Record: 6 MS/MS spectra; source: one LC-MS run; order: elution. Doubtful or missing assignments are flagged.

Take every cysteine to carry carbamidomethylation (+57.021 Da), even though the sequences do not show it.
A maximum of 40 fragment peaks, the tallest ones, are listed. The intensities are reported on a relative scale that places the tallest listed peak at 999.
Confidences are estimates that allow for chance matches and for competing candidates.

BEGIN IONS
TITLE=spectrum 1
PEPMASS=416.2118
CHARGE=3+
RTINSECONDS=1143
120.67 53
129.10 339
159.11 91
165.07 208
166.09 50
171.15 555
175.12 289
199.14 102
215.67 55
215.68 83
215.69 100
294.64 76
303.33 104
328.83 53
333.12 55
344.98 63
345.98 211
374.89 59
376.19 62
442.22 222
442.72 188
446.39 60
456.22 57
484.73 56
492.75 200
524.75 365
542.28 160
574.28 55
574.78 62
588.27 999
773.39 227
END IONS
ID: VVM[Oxidation]QGKPN[Deamidated]SNR 85%; VVM[Oxidation]QGKPNSN[Deamidated]R 15%
Localization is not certain.
Calculated mass: 1245.6136 Da; Species: Stylophora pistillata
Ion assignments, assuming the first: y1 175.12, y3 376.19, y5 588.27, y5²⁺ 294.64, y7 773.39, y9²⁺ 524.75, y10²⁺ 574.28, b2 199.14, y8-H2O²⁺ 442.22, y8-NH3²⁺ 442.72, y9-CH4SO²⁺ 492.75, y10-CH4SO²⁺ 542.28, a2 171.15, internal M[Oxidation]QG 333.12, y10²⁺ iso1 574.78

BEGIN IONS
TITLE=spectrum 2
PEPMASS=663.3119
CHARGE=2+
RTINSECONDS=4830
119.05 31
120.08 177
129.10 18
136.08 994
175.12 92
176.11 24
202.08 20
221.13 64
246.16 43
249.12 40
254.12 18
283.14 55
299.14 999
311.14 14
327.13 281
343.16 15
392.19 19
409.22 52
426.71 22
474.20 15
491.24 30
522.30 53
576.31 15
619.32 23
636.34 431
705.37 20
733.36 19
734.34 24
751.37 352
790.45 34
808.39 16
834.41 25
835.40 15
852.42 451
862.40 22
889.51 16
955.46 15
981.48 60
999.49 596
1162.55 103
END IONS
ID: YYFTN[Deamidated]NLYAR 99%
Calculated mass: 1324.6088 Da
Ion assignments: y1 175.12, y2 246.16, y3 409.22, y4 522.30, y5 636.34, y6 751.37, y7 852.42, y7²⁺ 426.71, y8 999.49, y9 1162.55, b2 327.13, b3 474.20, y3-NH3 392.19, y5-NH3 619.32, y6-NH3 734.34, y7-H2O 834.41, y7-NH3 835.40, y8-H2O 981.48, y8-H2O²⁺ 491.24, a2 299.14, internal FT-CO 221.13, internal FT 249.12, internal YF-CO 283.14, internal YF 311.14, internal N[Deamidated]NL 343.16, imm(F) 120.08, imm(Y) 136.08

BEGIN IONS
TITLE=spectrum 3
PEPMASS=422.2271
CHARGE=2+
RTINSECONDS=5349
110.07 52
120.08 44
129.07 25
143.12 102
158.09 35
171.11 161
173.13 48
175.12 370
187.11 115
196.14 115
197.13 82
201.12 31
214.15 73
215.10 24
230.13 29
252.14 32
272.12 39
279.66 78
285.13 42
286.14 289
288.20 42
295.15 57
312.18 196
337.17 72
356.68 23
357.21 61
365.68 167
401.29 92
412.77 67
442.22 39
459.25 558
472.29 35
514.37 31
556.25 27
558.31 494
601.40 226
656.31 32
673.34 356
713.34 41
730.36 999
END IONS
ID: LGDVFHR 99%
Calculated mass: 842.4399 Da
Ion assignments: y1 175.12, y2 312.18, y3 459.25, y4 558.31, y4²⁺ 279.66, y5 673.34, y5²⁺ 337.17, y6 730.36, y6²⁺ 365.68, b2 171.11, b3 286.14, y1-NH3 158.09, y2-NH3 295.15, y3-NH3 442.22, y5-NH3 656.31, y6-NH3 713.34, y6-H2O²⁺ 356.68, a2 143.12, internal DV-CO 187.11, internal DV 215.10, internal GDV 272.12, internal FH 285.13, imm(H) 110.07, imm(F) 120.08

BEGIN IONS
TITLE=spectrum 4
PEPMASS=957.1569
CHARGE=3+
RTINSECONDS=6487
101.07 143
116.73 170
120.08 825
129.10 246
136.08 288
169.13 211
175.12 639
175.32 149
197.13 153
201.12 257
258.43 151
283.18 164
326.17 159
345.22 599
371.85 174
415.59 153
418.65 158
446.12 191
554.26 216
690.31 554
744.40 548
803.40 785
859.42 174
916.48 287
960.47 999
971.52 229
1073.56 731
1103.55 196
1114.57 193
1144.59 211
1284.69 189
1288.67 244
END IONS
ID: M[Oxidation]KDDAIIILDPVNQDVITDGLNN[Deamidated]GIR 90%
Calculated mass: 2868.4539 Da
Ion assignments: y1 175.12, y3 345.22, y7 744.40, y8 859.42, y9 960.47, y10 1073.56, b6 690.31, b7 803.40, b8 916.48, b10 1144.59, y24-H2O²⁺ 1288.67, internal PV-CO 169.13, internal PV 197.13, internal LDP 326.17, internal PVNQD 554.26, imm(Q) 101.07

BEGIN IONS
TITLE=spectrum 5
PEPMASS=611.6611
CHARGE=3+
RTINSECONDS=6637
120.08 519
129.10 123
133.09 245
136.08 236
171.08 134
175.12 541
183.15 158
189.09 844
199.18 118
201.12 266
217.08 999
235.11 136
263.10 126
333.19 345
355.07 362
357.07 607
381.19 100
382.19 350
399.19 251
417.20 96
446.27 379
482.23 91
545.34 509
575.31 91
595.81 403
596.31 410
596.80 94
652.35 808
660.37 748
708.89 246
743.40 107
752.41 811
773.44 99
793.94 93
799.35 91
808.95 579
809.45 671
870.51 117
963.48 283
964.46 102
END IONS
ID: none found

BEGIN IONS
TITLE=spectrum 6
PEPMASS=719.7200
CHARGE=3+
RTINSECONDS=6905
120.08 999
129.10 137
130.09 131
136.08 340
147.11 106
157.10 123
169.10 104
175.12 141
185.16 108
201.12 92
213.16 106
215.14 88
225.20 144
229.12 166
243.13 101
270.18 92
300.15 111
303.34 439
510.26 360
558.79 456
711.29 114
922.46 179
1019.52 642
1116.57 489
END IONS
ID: GVIELNVPAFPPPTYEWVK with an M+1 precursor 90%
Calculated mass: 2155.1354 Da; Species: Stylophora pistillata
Ion assignments: y1 147.11, y7 922.46, y8 1019.52, y8²⁺ 510.26, y9 1116.57, y9²⁺ 558.79, b2 157.10, b3 270.18, y1-NH3 130.09, a2 129.10, internal PA 169.10, internal VI-CO 185.16, internal VI 213.16, internal IE-CO 215.14, internal IE 243.13, imm(F) 120.08, imm(Y) 136.08

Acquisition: Proteolytic enzyme: trypsin. The experiment used Q Exactive HF as its mass spectrometer.